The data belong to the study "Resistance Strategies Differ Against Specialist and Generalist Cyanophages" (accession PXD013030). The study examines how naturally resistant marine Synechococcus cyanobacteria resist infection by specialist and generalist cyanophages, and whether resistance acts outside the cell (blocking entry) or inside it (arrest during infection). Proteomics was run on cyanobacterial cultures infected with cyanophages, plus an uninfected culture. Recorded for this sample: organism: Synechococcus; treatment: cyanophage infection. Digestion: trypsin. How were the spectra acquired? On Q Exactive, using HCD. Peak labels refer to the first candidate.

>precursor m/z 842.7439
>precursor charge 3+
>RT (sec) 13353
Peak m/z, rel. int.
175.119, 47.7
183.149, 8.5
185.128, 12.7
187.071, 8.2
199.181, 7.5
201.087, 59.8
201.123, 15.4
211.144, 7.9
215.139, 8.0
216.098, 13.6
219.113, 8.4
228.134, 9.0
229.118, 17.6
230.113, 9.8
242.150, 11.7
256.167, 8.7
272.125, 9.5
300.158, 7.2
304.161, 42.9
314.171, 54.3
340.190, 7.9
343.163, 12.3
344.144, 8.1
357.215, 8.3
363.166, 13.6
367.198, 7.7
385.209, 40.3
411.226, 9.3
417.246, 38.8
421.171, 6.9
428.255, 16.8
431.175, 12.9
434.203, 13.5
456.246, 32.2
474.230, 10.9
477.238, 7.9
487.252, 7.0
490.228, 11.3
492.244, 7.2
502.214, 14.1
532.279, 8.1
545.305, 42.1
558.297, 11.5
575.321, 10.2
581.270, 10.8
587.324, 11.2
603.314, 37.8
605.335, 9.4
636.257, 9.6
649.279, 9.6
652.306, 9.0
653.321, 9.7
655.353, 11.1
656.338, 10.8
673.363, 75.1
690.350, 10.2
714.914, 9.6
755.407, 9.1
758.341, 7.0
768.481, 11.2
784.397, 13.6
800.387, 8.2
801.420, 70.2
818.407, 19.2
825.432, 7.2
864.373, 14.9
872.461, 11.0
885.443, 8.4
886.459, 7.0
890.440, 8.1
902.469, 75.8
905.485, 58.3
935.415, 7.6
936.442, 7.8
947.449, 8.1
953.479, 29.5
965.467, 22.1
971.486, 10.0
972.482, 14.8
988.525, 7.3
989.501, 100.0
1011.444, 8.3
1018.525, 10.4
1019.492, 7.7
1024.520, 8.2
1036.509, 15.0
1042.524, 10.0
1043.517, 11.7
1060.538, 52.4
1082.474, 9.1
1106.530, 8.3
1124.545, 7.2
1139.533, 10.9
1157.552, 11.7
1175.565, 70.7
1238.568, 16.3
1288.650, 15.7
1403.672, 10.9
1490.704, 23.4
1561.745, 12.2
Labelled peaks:
m/z 989.501: y(8)
m/z 902.469: y(7)
m/z 673.363: y(5)
m/z 1175.565: y(10)
m/z 801.420: y(6)
m/z 201.087: b(2)
m/z 314.171: b(3)
m/z 1060.538: y(9)
m/z 175.119: y(1)
m/z 304.161: y(2)
m/z 545.305: y(4)
m/z 385.209: b(4)
m/z 417.246: y(3)
m/z 603.314: b(6)
m/z 456.246: b(5)
m/z 1490.704: y(13)
m/z 965.467: b(9)
m/z 818.407: b(8)
m/z 229.118: int(DL)
m/z 1238.568: b(12)
m/z 1288.650: y(11)
m/z 201.123: int(DL-CO)
m/z 1036.509: b(10)
m/z 972.482: y(8)-NH3
m/z 216.098: int(SQ)
m/z 784.397: y(6)-NH3
m/z 363.166: int(FSQ)
m/z 434.203: int(AFSQ)
m/z 431.175: int(SDLD)
m/z 185.128: int(LA)
m/z 1561.745: y(14)
m/z 1157.552: y(10)-H2O
m/z 242.150: int(QL)
m/z 1043.517: y(9)-NH3
m/z 655.353: y(5)-H2O
m/z 1403.672: y(12)
m/z 656.338: y(5)-NH3
m/z 690.350: b(7)
m/z 575.321: a(6)
m/z 1042.524: y(9)-H2O
m/z 971.486: y(8)-H2O
m/z 230.113: int(TQ)
m/z 256.167: int(LAA)
m/z 885.443: y(7)-NH3
m/z 219.113: int(AF)
m/z 357.215: a(4)
m/z 800.387: b(8)-H2O
m/z 187.071: int(DA)
m/z 344.144: int(DLD)
m/z 1019.492: b(10)-NH3
m/z 367.198: b(4)-H2O
m/z 300.158: int(LDA)
m/z 421.171: int(FASD)
Possible sequences:
1. AELAAFSQFASDLDASTQQQLER (very high)
Mods: none
Chemical formula: C108H168N30O40
Mass error: +2.6 ppm
Matched intensity: 72%
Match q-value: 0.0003
Observed mass: 2525.210 Da
Termini: one end was not made by the enzyme
Residues the ladder does not order: A1-E2